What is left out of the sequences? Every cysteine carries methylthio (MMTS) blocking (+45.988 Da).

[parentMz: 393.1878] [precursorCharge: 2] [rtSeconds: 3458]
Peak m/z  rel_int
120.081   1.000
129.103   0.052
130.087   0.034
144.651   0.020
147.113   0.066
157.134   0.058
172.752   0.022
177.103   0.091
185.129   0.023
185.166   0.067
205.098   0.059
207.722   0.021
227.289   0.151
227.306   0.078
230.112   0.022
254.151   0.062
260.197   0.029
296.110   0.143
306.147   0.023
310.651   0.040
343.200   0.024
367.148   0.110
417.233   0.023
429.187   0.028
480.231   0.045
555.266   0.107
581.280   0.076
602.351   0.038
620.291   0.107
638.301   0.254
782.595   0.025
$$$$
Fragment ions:
147.113 y1
296.110 y2
367.148 y3
480.231 y4
581.280 y5
638.301 y6
205.098 b2
306.147 b3
129.103 y1-H2O
130.087 y1-NH3
620.291 y6-H2O
310.651 y6-H2O^2+
177.103 a2
157.134 internal LA-CO
185.129 internal LA
343.200 internal GTLA
120.081 F immonium
Best match: FGTLACK [99%]
Mods: only the fixed ones
Precursor mass error: -0.2 ppm
Share of listed intensity explained: 76%
Cleavages seen: 6 of 6
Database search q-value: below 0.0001
Precursor neutral mass: 784.361 Da

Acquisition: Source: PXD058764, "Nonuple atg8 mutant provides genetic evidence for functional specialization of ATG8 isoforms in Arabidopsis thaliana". Sample: Arabidopsis thaliana. Sample details: strain: Col-0; material: seedlings, 7-day-old; extract: streptavidin pull-down of biotinylated proteins, on-bead trypsin digest. Digestion protease: trypsin. Spectra were recorded on Orbitrap Exploris 480 using HCD fragmentation.